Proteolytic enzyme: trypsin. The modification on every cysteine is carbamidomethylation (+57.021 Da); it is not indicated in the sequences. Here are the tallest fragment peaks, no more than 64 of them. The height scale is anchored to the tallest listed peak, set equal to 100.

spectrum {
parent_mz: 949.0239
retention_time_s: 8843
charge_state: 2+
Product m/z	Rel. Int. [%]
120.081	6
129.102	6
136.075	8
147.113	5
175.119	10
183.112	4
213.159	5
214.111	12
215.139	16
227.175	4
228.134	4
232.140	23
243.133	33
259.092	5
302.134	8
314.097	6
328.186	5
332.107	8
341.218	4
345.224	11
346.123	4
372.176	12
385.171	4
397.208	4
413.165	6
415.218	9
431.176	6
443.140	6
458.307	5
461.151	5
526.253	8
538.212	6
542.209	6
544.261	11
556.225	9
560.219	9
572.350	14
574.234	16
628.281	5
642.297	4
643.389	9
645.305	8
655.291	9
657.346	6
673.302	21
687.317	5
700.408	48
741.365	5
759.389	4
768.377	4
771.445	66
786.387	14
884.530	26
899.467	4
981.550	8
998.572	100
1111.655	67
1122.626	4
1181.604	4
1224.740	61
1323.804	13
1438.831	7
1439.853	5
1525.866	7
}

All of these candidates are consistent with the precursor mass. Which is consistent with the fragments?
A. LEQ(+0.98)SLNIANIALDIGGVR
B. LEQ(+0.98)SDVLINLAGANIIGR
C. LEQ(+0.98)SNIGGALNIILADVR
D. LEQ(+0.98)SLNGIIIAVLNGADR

B = LEQ(+0.98)SDVLINLAGANIIGR. b and y ions with a match: 5 for A, 21 for B, 5 for C and 5 for D.

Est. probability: 99%
Peak identities:
175.119  y1
213.159  int(VL)
215.139  a2
227.175  int(LI)
228.134  int(IN)
232.140  y2
243.133  b2
259.092  int(EQ(+0.98))
302.134  int(SDV)
314.097  int(Q(+0.98)SD-H2O)
328.186  int(DVL)
332.107  int(Q(+0.98)SD)
341.218  int(LIN)
345.224  y3
346.123  int(EQ(+0.98)S)
372.176  b3
415.218  int(SDVL)
431.176  int(Q(+0.98)SDV)
458.307  y4
461.151  int(EQ(+0.98)SD)
556.225  b5-H2O
572.350  y5
574.234  b5
643.389  y6
645.305  a6
655.291  b6-H2O
673.302  b6
700.408  y7
768.377  b7-H2O
771.445  y8
786.387  b7
884.530  y9
899.467  b8
981.550  y10-NH3
998.572  y10
1111.655  y11
1224.740  y12
1323.804  y13
1438.831  y14
1525.866  y15